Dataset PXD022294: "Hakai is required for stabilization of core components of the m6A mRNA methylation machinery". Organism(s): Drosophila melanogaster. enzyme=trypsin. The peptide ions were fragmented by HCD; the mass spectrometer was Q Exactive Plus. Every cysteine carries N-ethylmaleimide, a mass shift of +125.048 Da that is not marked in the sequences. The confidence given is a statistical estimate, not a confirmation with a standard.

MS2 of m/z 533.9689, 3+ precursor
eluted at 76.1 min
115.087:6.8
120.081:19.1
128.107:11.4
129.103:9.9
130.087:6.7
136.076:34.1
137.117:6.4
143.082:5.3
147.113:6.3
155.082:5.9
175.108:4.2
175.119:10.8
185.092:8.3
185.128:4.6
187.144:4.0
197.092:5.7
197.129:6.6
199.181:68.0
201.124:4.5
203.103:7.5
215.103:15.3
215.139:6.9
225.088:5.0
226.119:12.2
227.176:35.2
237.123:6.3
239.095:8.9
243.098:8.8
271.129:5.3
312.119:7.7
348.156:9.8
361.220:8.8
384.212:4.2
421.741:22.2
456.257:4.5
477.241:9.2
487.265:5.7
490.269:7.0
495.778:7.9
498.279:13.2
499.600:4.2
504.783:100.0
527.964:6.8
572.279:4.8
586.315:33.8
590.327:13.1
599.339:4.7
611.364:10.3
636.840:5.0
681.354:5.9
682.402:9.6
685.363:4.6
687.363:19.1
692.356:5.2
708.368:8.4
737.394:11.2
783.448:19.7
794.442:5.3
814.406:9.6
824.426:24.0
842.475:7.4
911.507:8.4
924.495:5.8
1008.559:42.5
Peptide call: LLTTYPQTALHSVR (0.99)
Precursor error: +4.3 ppm | Bond coverage: 11 of 13 | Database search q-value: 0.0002
Peak identities: imm(Y) at 136.076, internal TT-CO at 175.108, y1 at 175.119, internal TT-H2O at 185.092, internal AL at 185.128, internal LT-CO at 187.144, internal LT-H2O at 197.129, a2 at 199.181, internal TT at 203.103, internal LT at 215.139, internal PQ at 226.119, b2 at 227.176, y3 at 361.220, y8++ at 456.257, y9-H2O++ at 495.778, y4 at 498.279, y9++ at 504.783, parent-H2O+++ at 527.964, y10++ at 586.315, y5 at 611.364, y11++ at 636.840, y6 at 682.402, y12++ at 687.363, y7 at 783.448, y8 at 911.507, y9 at 1008.559